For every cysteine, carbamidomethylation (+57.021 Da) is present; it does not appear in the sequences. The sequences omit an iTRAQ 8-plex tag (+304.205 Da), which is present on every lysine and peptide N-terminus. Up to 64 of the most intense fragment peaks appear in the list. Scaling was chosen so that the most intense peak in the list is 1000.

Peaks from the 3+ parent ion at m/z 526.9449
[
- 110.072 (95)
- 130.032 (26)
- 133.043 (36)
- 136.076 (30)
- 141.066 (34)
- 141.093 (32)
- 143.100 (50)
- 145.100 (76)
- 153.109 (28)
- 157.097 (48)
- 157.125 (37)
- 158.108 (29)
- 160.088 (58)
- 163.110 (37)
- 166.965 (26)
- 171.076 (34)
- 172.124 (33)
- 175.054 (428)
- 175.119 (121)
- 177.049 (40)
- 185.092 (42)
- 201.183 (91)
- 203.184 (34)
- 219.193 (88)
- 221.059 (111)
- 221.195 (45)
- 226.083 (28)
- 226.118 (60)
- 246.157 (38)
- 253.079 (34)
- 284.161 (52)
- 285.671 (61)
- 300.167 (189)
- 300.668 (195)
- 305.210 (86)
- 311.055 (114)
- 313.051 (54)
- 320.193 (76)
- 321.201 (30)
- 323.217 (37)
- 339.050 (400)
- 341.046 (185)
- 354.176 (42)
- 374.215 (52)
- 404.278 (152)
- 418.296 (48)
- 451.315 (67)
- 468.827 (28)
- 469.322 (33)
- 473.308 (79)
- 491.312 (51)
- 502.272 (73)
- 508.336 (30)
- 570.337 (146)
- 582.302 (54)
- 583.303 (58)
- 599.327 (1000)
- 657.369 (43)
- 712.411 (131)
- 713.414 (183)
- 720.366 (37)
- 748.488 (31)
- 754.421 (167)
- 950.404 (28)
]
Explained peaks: y1 at 175.12, y5 at 570.34, y5^2+ at 285.67, y6 at 657.37, y7 at 754.42, b1 at 404.28, b2 at 491.31, b2-18 at 473.31, b4-18 at 720.37, imm. C(cam) at 133.04
Candidate: VSCSSPSPGQLR
Estimated probability: 0.90
Close rivals: none found
Molecular formula: C58[13C]7H111N20[15N]O22S; Calculated monoisotopic mass: 1577.8138 Da; Precursor error: -0.6 ppm; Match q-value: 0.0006; Taxon: Penaeus vannamei; Measured neutral mass: 1577.813 Da; Order taken from the database: C3-S5, P8-L11

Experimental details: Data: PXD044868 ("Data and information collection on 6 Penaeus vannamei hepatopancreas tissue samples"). The sample was sourced from Penaeus vannamei. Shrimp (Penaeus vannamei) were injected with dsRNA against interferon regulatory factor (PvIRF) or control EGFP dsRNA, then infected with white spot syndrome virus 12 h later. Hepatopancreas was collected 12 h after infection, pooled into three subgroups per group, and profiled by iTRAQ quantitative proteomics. Conditions of this sample: material: hepatopancreas; treatment: white spot syndrome virus infection; time: 12 h post infection. Digestion: trypsin. Spectrometer: Q Exactive HF.